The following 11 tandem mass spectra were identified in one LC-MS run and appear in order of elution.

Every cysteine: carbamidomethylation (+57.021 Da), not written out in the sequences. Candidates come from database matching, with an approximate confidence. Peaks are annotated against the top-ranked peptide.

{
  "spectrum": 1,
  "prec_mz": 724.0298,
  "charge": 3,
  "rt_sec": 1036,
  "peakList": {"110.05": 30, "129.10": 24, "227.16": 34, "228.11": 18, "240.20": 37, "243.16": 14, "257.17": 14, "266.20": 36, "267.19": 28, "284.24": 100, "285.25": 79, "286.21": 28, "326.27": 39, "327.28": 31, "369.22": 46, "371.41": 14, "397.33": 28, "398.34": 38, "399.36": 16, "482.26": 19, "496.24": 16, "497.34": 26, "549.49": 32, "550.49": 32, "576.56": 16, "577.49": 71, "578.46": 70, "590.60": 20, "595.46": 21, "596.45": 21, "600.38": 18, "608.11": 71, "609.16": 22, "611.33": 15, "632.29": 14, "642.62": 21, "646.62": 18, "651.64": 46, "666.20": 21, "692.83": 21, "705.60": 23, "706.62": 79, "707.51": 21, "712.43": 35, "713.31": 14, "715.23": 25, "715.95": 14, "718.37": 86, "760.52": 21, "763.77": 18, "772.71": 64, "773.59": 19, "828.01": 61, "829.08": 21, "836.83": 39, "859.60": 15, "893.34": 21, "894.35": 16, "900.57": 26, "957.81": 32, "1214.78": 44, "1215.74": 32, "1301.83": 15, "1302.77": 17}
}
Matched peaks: 760.52 (y6) | 859.60 (y7) | 1214.78 (y10) | 608.11 (y10(2+)) | 1301.83 (y11) | 651.64 (y11(2+)) | 715.23 (y12(2+)) | 772.71 (y13(2+)) | 836.83 (y14(2+)) | 893.34 (y15(2+)) | 957.81 (y16(2+)) | 257.17 (b2) | 371.41 (b6(2+)) | 482.26 (b4-NH3) | 129.10 (y1-H2O or b2(2+)) | 718.37 (precursor-H2O(3+)) | 1215.74 (y10 M+1)
Candidate: QQELQNQSPEEVEEAKRK [firm]
PTMs: none | Matched intensity: 29% | Source protein: Microneme protein MIC10 (MIC10, A0A125YLT9) | Protein's organism: Toxoplasma gondii | Observed mass: 2169.068 Da | Stretches of unproven order: P9-E11, E13-K18

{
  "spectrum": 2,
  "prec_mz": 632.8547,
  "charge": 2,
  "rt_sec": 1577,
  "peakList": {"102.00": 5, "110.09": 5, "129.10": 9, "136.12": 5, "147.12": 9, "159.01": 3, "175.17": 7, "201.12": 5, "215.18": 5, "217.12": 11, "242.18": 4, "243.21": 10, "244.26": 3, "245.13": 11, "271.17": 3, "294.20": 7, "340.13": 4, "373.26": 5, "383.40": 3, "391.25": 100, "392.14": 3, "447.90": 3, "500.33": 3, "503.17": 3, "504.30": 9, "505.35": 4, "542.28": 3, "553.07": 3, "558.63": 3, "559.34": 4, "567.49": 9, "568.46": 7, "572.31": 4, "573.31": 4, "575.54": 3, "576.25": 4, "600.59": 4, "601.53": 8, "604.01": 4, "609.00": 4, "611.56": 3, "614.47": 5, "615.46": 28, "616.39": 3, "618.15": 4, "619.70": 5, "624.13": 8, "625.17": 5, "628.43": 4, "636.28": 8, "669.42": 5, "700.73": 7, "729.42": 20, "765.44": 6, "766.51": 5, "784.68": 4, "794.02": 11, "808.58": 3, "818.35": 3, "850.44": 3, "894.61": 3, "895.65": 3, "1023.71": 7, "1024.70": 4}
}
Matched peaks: 175.17 (y1) | 628.43 (y5) | 894.61 (y7) | 1023.71 (y8) | 242.18 (b2) | 271.17 (y2-NH3) | 567.49 (y9-H2O(2+)) | 624.13 (precursor-H2O(2+)) | 110.09 (Imm-H) | 1024.70 (y8 M+1)
Candidate: LQEEHQLVLR [good]
PTMs: none | Matched intensity: 12% | Source protein: Myosin heavy chain, putative (TGME49_208370, S8FC47) | Protein's organism: Toxoplasma gondii | Observed mass: 1263.695 Da | Stretches of unproven order: L1-Q2, E4-H5, Q6-L9

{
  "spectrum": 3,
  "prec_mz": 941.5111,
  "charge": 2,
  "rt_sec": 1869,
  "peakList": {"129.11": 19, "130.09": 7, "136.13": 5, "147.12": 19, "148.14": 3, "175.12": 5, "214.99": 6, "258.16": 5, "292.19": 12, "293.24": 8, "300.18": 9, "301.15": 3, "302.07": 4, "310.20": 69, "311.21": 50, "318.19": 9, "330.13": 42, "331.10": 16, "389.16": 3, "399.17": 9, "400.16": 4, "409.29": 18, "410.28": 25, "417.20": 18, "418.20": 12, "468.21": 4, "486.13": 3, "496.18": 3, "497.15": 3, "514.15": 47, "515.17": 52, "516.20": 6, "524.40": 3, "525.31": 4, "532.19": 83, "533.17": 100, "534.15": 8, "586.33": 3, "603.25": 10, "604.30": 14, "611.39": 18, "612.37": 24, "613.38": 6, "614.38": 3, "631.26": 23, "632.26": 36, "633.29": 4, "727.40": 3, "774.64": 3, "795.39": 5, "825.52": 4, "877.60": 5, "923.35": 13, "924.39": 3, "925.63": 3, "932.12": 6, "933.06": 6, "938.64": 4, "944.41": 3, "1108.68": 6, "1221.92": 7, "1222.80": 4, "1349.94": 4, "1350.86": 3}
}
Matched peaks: 147.12 (y1) | 533.17 (y4) | 774.64 (y6) | 944.41 (y8) | 825.52 (b7) | 938.64 (b8) | 1108.68 (b10) | 611.39 (b11(2+)) | 1349.94 (b12) | 129.11 (y1-H2O) | 258.16 (y2-H2O) | 515.17 (y4-H2O) | 612.37 (a5) | 534.15 (y4 M+1) | 1350.86 (b12 M+1)
Candidate: VRQQQGQLGLLQEQEK [good]
PTMs: none | Matched intensity: 30% | Source protein: Uncharacterized protein (TGME49_244470, S8GFE9) | Protein's organism: Toxoplasma gondii | Observed mass: 1881.008 Da | Stretches of unproven order: V1-Q7, G9-L10, E13-E15

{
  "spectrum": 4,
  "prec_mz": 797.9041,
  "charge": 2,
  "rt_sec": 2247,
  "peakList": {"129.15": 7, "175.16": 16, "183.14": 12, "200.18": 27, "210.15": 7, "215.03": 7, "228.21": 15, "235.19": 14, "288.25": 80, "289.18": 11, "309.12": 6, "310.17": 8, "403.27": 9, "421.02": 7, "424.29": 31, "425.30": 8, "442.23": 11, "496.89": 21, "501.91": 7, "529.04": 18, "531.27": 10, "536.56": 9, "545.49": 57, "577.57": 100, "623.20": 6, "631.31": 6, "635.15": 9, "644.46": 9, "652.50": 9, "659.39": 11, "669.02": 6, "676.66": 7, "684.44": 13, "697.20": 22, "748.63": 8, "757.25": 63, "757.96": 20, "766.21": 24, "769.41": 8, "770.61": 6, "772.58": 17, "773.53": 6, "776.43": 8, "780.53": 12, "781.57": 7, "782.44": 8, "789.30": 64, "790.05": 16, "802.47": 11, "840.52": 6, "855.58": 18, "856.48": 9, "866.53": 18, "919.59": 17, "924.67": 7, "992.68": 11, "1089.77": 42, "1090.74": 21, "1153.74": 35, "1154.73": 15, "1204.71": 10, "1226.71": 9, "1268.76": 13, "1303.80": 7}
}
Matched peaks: 175.16 (y1) | 288.25 (y2) | 403.27 (y3) | 531.27 (y4) | 644.46 (y5) | 772.58 (y6) | 919.59 (y7) | 529.04 (y8(2+)) | 1153.74 (y9) | 577.57 (y9(2+)) | 1268.76 (y10) | 635.15 (y10(2+)) | 684.44 (y11(2+)) | 228.21 (b2) | 442.23 (b4) | 676.66 (b6) | 210.15 (b2-H2O) | 309.12 (b3-H2O) | 310.17 (b3-NH3) | 424.29 (b4-H2O) | 659.39 (b6-NH3) | 200.18 (a2) | 789.30 (precursor-H2O(2+)) | 773.53 (y6 M+1) | 1154.73 (y9 M+1)
Candidate: QVVDPHM[Oxidation]QLQDIR [firm]
PTMs: oxidation on M7 | Matched intensity: 50% | Source protein: Peptidase S15, putative (TGME49_218540, S8EN43) | Protein's organism: Toxoplasma gondii | Observed mass: 1593.794 Da | Stretches of unproven order: Q1-V2

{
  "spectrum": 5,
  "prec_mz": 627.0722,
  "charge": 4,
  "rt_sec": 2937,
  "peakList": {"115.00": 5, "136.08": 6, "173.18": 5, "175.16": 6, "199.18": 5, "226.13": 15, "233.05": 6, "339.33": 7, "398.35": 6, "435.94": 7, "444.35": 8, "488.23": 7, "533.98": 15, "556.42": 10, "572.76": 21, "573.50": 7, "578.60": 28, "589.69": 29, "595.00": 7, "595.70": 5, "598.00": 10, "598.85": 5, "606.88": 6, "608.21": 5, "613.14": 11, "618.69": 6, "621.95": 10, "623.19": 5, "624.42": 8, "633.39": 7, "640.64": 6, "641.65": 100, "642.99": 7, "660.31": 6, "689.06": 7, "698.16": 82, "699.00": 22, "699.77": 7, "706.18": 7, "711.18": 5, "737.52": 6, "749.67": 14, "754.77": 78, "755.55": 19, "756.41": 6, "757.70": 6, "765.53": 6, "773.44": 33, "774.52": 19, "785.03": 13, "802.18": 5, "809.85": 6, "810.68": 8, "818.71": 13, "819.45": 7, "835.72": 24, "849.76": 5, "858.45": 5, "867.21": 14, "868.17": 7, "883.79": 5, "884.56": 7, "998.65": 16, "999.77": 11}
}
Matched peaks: 175.16 (y1) | 533.98 (y9(2+)) | 598.00 (y10(2+)) | 641.65 (y11(2+)) | 698.16 (y12(2+)) | 754.77 (y13(2+)) | 818.71 (y14(2+)) | 867.21 (y15(2+)) | 578.60 (y15(3+)) | 773.44 (b8) | 556.42 (b11(2+)) | 613.14 (b12(2+)) | 998.65 (b19(2+) or b10) | 774.52 (b8 M+1)
Candidate: LPSATSTDPQLLSQAAEREPTHR [good]
PTMs: none | Matched intensity: 51% | Source protein: Uncharacterized protein (TGME49_221390, S8GJE3) | Protein's organism: Toxoplasma gondii | Observed mass: 2504.260 Da | Stretches of unproven order: L1-D8, A15-H22

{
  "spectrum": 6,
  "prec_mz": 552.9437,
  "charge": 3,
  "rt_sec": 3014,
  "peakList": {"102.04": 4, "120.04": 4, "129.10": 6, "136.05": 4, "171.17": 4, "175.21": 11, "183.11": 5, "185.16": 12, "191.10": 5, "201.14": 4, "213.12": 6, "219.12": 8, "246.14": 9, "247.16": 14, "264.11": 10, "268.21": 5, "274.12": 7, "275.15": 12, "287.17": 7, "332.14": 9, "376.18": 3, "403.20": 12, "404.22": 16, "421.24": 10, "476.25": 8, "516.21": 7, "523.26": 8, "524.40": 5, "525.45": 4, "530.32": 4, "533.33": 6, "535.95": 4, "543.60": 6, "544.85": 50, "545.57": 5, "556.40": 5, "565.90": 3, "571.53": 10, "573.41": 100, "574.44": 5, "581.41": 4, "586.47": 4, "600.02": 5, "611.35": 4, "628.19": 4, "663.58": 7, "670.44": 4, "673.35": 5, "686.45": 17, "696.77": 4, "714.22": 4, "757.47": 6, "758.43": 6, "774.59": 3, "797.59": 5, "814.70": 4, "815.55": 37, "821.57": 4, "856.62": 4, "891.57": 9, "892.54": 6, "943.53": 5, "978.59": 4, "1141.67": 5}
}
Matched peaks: 175.21 (y1) | 523.26 (y5) | 670.44 (y6) | 757.47 (y7) | 943.53 (y9) | 1141.67 (y11) | 571.53 (y11(2+)) | 219.12 (b2) | 332.14 (b3) | 516.21 (b5) | 404.22 (y12-H2O(3+)) | 201.14 (b2-H2O) | 191.10 (a2)
Candidate: M[Oxidation]ALPSPTSVSFPHGGR [good]
PTMs: oxidation on M1 | Matched intensity: 17% | Source protein: Uncharacterized protein (TGME49_297120, S8FBD0) | Protein's organism: Toxoplasma gondii | Observed mass: 1655.809 Da | Stretches of unproven order: M1-A2, P4-S5, P6-T7, S8-V9, P12-G15

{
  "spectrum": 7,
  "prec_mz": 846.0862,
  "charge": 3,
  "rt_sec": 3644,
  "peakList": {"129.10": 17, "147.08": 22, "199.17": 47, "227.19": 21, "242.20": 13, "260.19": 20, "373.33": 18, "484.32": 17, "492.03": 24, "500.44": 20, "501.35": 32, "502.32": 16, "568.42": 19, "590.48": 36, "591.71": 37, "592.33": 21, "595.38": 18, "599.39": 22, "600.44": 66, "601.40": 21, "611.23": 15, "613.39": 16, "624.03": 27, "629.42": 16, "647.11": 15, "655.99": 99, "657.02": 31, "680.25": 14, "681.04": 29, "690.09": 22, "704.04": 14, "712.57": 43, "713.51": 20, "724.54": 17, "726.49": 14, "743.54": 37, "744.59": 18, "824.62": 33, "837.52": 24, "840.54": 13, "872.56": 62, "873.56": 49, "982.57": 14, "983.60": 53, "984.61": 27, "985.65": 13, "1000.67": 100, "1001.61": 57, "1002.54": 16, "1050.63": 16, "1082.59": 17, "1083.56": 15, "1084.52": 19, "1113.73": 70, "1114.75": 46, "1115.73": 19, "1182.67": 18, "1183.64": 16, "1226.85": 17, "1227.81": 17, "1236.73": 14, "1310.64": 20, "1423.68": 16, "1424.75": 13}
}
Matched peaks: 147.08 (y1) | 260.19 (y2) | 373.33 (y3) | 501.35 (y4) | 629.42 (y5) | 743.54 (y6) | 872.56 (y7) | 1000.67 (y8) | 1113.73 (y9) | 1226.85 (y10) | 227.19 (b2) | 1182.67 (b9) | 591.71 (b9(2+)) | 1310.64 (b10) | 655.99 (b10(2+)) | 1423.68 (b11) | 712.57 (b11(2+)) | 129.10 (y1-H2O) | 982.57 (y8-H2O) | 983.60 (y8-NH3) | 613.39 (b5-H2O) | 199.17 (a2) | 484.32 (b4-H2O or y4-NH3) | 726.49 (y6-NH3 or y12-H2O(2+)) | 840.54 (precursor-H2O(3+)) | 744.59 (y6 M+1) | 984.61 (y8-NH3 M+1) | 1001.61 (y8 M+1) | 1114.75 (y9 M+1) | 1183.64 (b9 M+1) | 1424.75 (b11 M+1)
Candidate: LLM[Oxidation]KEEM[Oxidation]CDQLIQENQQLLK [firm]
PTMs: oxidation on M3 and oxidation on M7 | Matched intensity: 58% | Source protein: Uncharacterized protein (TGME49_263200, S8GMF3) | Protein's organism: Toxoplasma gondii | Observed mass: 2535.237 Da | Stretches of unproven order: M3-D9

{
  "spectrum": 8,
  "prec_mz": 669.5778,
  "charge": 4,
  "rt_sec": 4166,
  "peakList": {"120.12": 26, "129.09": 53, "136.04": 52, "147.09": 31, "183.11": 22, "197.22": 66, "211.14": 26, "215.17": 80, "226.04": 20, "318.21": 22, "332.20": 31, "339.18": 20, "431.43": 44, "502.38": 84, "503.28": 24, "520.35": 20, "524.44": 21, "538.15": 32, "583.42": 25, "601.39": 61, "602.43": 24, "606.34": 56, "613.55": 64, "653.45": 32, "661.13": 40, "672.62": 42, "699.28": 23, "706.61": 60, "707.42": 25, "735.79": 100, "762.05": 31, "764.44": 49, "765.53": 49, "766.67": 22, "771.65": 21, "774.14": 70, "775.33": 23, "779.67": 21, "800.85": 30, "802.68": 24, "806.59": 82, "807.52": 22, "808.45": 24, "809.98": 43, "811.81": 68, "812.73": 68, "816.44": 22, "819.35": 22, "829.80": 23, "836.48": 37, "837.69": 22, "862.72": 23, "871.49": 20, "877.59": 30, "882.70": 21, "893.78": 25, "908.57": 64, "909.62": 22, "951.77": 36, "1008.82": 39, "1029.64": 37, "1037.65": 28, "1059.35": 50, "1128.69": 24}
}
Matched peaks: 147.09 (y1) | 332.20 (y3) | 431.43 (y4) | 502.38 (y5) | 601.39 (y6) | 764.44 (y7) | 877.59 (y8) | 1037.65 (y9) | 893.78 (y15(2+)) | 1008.82 (y17(2+)) | 1059.35 (y18(2+)) | 706.61 (y18(3+)) | 735.79 (y19(3+)) | 774.14 (y20(3+)) | 129.09 (y1-H2O) | 583.42 (y6-H2O) | 339.18 (b3-H2O) | 215.17 (a2) | 136.04 (Imm-Y) | 503.28 (y5 M+1) | 602.43 (y6 M+1)
Candidate: EINDSTDDESKKLYCIYVAVGQK [firm]
PTMs: only the fixed ones | Matched intensity: 41% | Source protein: ATP synthase subunit alpha (TGME49_204400, S8F8X7) | Protein's organism: Toxoplasma gondii | Observed mass: 2674.282 Da | Stretches of unproven order: E1-N3, E9-Y14, G21-Q22

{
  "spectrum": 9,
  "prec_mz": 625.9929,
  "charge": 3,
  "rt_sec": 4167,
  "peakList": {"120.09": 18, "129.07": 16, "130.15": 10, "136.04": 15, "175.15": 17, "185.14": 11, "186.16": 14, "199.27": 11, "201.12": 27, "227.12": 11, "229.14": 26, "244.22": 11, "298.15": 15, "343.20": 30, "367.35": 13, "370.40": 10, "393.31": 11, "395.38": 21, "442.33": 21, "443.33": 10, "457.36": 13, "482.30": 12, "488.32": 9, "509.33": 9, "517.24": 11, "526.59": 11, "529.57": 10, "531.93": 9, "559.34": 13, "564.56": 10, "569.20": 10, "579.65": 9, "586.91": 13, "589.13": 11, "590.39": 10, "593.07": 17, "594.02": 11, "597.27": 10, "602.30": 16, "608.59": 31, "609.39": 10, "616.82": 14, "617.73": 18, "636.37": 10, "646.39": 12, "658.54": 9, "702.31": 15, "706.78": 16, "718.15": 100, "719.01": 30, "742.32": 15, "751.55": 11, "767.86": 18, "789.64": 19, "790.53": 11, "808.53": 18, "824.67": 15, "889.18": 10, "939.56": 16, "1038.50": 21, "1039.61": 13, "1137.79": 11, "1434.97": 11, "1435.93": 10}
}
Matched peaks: 175.15 (y1) | 393.31 (y3) | 808.53 (y7) | 939.56 (y8) | 1038.50 (y9) | 569.20 (y10(2+)) | 718.15 (y13(2+)) | 824.67 (y15(2+)) | 889.18 (y16(2+)) | 229.14 (b2) | 343.20 (b3) | 442.33 (b4) | 742.32 (b14(2+)) | 201.12 (a2) | 120.09 (Imm-F) | 1039.61 (y9 M+1)
Candidate: VENVPSLVVMKGDDAFR [firm]
PTMs: none | Matched intensity: 37% | Source protein: Thioredoxin domain-containing protein (TGME49_201800, A0A125YM53) | Protein's organism: Toxoplasma gondii | Observed mass: 1874.957 Da | Stretches of unproven order: P5-L7, K11-D14, A15-F16

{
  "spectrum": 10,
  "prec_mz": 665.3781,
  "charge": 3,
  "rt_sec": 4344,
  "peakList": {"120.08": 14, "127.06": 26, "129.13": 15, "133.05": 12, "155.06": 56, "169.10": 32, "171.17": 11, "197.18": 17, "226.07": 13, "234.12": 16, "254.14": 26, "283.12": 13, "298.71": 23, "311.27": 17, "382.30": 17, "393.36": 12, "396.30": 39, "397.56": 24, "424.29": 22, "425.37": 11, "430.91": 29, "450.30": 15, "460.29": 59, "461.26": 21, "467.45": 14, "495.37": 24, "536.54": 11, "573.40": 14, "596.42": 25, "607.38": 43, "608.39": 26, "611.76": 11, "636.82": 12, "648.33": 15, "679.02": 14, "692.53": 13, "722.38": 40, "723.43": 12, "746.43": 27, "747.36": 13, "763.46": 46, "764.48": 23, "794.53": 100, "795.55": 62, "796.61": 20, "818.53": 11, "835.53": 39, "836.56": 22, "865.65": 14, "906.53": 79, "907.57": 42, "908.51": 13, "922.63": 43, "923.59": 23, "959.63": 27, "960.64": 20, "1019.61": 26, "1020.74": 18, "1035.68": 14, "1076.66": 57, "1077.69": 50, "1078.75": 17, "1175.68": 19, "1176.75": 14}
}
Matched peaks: 596.42 (y5) | 298.71 (y5(2+)) | 794.53 (y7) | 865.65 (y8) | 922.63 (y9) | 1035.68 (y10) | 226.07 (b2) | 467.45 (b5) | 692.53 (b7) | 763.46 (b8) | 959.63 (b10) | 450.30 (b5-NH3) | 746.43 (b8-NH3) | 311.27 (a3) | 382.30 (a4 or b8(2+)) | 747.36 (b8-NH3 M+1) | 795.55 (y7 M+1) | 923.59 (y9 M+1) | 960.64 (b10 M+1)
Candidate: QPLAGPQAPVLGAPTPNLPR [good]
PTMs: none | Matched intensity: 32% | Source protein: Uncharacterized protein (TGME49_282070, S8GP80) | Protein's organism: Toxoplasma gondii | Observed mass: 1993.112 Da | Stretches of unproven order: Q1-P2, L3-G5, P6-Q7, P9-V10, P14-T15, P16-R20

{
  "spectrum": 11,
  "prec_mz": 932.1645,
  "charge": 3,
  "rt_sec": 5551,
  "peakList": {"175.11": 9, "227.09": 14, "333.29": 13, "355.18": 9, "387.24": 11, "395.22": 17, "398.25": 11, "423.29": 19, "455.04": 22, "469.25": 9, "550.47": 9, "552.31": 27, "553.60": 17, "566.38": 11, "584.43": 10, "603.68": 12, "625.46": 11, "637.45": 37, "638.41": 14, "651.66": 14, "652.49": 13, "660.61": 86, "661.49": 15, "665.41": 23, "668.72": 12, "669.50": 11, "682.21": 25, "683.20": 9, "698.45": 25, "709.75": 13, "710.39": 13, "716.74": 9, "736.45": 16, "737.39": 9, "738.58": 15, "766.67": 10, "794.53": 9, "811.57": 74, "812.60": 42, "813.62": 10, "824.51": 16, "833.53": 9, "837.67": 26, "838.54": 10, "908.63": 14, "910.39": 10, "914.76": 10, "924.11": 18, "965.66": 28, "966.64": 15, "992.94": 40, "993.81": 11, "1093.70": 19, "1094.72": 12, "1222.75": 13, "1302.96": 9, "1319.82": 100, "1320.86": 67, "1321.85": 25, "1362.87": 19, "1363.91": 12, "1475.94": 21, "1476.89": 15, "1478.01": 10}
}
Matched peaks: 175.11 (y1) | 387.24 (y3) | 550.47 (y4) | 637.45 (y5) | 736.45 (y6) | 837.67 (y7) | 965.66 (y8) | 1093.70 (y9) | 1222.75 (y10) | 1319.82 (y11) | 660.61 (y11(2+)) | 992.94 (y17(2+)) | 398.25 (b3) | 584.43 (b5) | 698.45 (b6) | 811.57 (b7) | 908.63 (b8) | 455.04 (b8(2+)) | 1362.87 (b12) | 682.21 (b12(2+)) | 1475.94 (b13) | 738.58 (b13(2+)) | 566.38 (b5-H2O) | 794.53 (b7-NH3) | 638.41 (y5 M+1) | 737.39 (y6 M+1) | 812.60 (b7 M+1) | 838.54 (y7 M+1) | 966.64 (y8 M+1) | 1094.72 (y9 M+1) | 1320.86 (y11 M+1) | 1363.91 (b12 M+1) | 1476.89 (b13 M+1)
Candidate: IFHSVNLPPLDELPEQQTVSYVLR [firm]
PTMs: none | Matched intensity: 67% | Source protein: Uncharacterized protein (TGRH88_026760, A0A7J6KAH8) | Protein's organism: Toxoplasma gondii | Observed mass: 2793.472 Da | Stretches of unproven order: I1-H3, S4-V5, P9-E12, V22-L23

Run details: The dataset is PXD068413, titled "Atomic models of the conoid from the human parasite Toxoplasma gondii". The sample was prepared from Toxoplasma gondii. Cryo-EM structures of the Toxoplasma gondii conoid complexes were determined and conoid proteins identified. Proteomics of isolated conoid preparations (gel-separated, pooled sections) supported protein identification; a single run is deposited. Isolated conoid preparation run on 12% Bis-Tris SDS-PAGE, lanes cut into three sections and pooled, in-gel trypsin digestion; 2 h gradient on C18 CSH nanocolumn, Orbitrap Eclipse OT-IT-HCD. The enzyme used for digestion was trypsin. Acquisition instrument: Orbitrap Eclipse. Low-resolution MS/MS; allow 0.5 m/z on fragment masses.